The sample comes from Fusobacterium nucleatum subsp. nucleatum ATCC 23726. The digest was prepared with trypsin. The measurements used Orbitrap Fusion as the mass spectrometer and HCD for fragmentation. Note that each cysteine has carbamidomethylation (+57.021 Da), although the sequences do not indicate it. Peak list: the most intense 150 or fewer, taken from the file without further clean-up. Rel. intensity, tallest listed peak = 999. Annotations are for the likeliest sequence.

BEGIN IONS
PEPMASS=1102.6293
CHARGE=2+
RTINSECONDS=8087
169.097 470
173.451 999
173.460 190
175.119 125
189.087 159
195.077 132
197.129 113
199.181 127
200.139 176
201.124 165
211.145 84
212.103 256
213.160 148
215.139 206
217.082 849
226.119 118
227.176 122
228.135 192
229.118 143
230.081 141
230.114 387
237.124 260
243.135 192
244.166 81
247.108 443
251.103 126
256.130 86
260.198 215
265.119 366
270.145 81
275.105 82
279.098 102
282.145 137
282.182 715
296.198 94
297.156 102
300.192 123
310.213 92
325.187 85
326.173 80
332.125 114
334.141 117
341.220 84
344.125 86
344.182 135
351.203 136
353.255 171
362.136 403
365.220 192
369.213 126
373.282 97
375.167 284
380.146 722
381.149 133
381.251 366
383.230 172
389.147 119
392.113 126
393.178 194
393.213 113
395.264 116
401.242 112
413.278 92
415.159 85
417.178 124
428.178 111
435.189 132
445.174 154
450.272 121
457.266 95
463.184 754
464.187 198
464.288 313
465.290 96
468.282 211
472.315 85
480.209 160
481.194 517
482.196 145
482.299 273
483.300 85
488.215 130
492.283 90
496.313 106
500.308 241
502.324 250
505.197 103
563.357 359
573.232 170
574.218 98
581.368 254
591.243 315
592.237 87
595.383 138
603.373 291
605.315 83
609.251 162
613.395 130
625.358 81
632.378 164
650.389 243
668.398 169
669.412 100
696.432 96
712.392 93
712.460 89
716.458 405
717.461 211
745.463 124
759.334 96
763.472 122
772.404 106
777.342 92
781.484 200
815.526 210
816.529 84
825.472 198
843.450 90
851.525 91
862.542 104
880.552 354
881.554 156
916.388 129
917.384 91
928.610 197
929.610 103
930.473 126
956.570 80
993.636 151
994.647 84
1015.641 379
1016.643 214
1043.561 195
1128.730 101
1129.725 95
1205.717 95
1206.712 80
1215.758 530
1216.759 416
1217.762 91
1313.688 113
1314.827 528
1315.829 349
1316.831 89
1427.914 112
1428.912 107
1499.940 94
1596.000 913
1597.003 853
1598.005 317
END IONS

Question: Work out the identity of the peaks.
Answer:
260.198,y2+
373.282,y3+
502.324,y4+
603.373,y5+
716.458,y6+
815.526,y7+
928.610,y8+
1015.641,y9+
1128.730,y10+
1215.758,y11+
1314.827,y12+
1427.914,y13+
1596.000,y15+
862.542,y16++
217.082,b2+
380.146,b3+
481.194,b4+
609.251,b5+
777.342,b7+
362.136,b3-H2O+
463.184,b4-H2O+
591.243,b5-H2O+
759.334,b7-H2O+
189.087,a2+
282.182,internal-PAI
297.156,internal-QPA
300.192,internal-IVS
326.173,internal-LTE-H2O
344.182,internal-LTE
375.167,internal-YTQ-H2O
381.251,internal-PAIV
393.178,internal-YTQ
401.242,internal-SLSL
413.278,internal-IVSL
457.266,internal-LTEL
468.282,internal-PAIVS
581.368,internal-PAIVSL
381.149,b3+ iso1
464.187,b4-H2O+ iso1
482.196,b4+ iso1
717.461,y6+ iso1
816.529,y7+ iso1
929.610,y8+ iso1
1016.643,y9+ iso1
1129.725,y10+ iso1
1216.759,y11+ iso1
1217.762,y11+ iso2
1315.829,y12+ iso1
1316.831,y12+ iso2
1428.912,y13+ iso1
1597.003,y15+ iso1
1598.005,y15+ iso2

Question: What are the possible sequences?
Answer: TDYTQPAIVSLSLVLTELLK
Certainty: confident

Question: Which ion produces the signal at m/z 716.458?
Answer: You are looking at y6+ at m/z 716.458, which corresponds to the last 6 residues (LTELLK), charge 1+.

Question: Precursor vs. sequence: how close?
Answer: The calculated m/z comes out at 1102.6249, for an error of +4.0 ppm.

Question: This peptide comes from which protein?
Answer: Malonyl CoA-acyl carrier protein transacylase (fabD, D5RC76), residues 59 to 78.